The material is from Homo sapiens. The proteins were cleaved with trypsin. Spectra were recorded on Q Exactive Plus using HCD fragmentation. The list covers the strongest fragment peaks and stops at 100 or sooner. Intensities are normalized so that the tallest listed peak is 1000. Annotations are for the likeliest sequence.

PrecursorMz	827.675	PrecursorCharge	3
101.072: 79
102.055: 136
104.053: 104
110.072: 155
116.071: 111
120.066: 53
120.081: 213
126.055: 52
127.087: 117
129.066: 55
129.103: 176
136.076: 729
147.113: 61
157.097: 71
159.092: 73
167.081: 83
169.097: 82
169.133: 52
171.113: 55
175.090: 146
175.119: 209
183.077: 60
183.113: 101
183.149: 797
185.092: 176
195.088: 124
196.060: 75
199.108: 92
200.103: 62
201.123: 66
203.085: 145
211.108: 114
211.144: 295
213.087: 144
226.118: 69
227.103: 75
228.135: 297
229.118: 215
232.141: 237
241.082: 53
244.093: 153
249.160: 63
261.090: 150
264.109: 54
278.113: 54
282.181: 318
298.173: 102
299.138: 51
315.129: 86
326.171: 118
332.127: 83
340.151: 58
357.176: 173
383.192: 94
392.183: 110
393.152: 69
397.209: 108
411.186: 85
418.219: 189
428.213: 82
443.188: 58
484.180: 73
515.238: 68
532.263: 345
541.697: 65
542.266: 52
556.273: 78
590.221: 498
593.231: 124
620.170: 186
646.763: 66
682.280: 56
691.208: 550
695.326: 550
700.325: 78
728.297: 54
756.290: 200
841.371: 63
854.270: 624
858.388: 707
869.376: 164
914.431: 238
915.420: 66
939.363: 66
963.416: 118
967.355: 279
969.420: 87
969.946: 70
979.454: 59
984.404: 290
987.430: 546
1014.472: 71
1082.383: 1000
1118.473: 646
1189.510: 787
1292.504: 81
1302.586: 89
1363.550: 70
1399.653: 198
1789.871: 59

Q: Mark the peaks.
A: 175.119 -> y1 | 232.141 -> y2 | 418.219 -> y3 | 532.263 -> y4 | 695.326 -> y5 | 858.388 -> y6 | 987.430 -> y7 | 1118.473 -> y8 | 1189.510 -> y9 | 1302.586 -> y10 | 1399.653 -> y11 | 700.325 -> y11++ | 195.088 -> b2 | 620.170 -> b5 | 691.208 -> b6 | 854.270 -> b7 | 967.355 -> b8 | 484.180 -> b8++ | 1082.383 -> b9 | 541.697 -> b9++ | 590.221 -> b10++ | 646.763 -> b11++ | 1363.550 -> b12 | 682.280 -> b12++ | 515.238 -> y4-NH3 | 969.420 -> y7-H2O | 264.109 -> b3-H3PO4 | 393.152 -> b4-H3PO4 | 593.231 -> b6-H3PO4 | 756.290 -> b7-H3PO4 | 869.376 -> b8-H3PO4 | 984.404 -> b9-H3PO4 | 939.363 -> a8 | 175.090 -> AM-CO internal | 183.149 -> PI-CO internal | 185.092 -> DP-CO internal | 201.123 -> ID-CO internal | 203.085 -> AM internal | 211.144 -> PI internal | 213.087 -> DP internal | 229.118 -> ID internal | 261.090 -> ME internal | 278.113 -> YN internal | 282.181 -> PIA internal | 326.171 -> IDP internal | 332.127 -> AME internal | 392.183 -> YID internal | 397.209 -> DPIA internal | 542.266 -> PIAME internal | 102.055 -> Imm-E | 104.053 -> Imm-M | 110.072 -> Imm-H | 136.076 -> Imm-Y | 159.092 -> Imm-W

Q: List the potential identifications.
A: HGS(ph)EEAYIDPIAMEYYNWGR
Assignment confidence: strong, 90%

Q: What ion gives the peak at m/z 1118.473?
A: The ion observed at m/z 1118.473 is y8. It represents the last 8 residues (MEYYNWGR), charge 1+.

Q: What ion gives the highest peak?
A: Assignment for m/z 1082.383: b9, i.e. the first 9 residues (HGSEEAYID), charge 1+.